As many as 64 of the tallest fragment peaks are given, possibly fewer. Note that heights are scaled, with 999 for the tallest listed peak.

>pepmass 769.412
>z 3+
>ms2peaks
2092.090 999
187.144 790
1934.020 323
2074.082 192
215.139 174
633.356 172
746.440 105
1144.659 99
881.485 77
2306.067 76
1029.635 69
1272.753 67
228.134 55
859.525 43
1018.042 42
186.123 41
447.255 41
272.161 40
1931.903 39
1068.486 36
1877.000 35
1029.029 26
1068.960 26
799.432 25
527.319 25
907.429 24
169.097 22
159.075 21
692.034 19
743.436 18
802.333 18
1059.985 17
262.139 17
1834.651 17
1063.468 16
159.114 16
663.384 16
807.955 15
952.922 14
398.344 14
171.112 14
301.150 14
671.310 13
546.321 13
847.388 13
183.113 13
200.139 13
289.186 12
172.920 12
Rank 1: TLGTGDFENVKDGLLISVK(cam)DK
Assignment confidence: 55%
Other candidates: TLGTGDFENVKDGLLISVKD(cam)K (30%); TLGTGDFENVKDGLLISVKDK(cam) (5%)
The doubt is over which residue is modified.
Source protein: T9SS sorting signal type C domain-containing protein (SAMN05444388_1341, A0A1M5WDX0)
Organism: Flavobacterium johnsoniae
Measured neutral mass: 2305.214 Da
Ion assignments for the leading candidate:
y2	262.139
y3	447.255
y4	546.321
y5	633.356
y6	746.440
y7	859.525
y9	1029.635
y10	1144.659
y11	1272.753
y13^2+	743.436
y14^2+	807.955
y15^2+	881.485
y16	1877.000
y17	1934.020
y18^2+	1018.042
y19	2092.090
b2	215.139
b3	272.161
y19-H2O	2074.082
a2	187.144
int(GT)	159.075
int(LG)	171.112
int(K(cam)D)	301.150

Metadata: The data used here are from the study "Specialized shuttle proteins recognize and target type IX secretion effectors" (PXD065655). In terms of species, the sample is from Flavobacterium johnsoniae. For digestion, trypsin was used. These spectra were measured on Q Exactive Plus. Where isotope peaks gave a fragment's charge, it was converted to its singly charged m/z.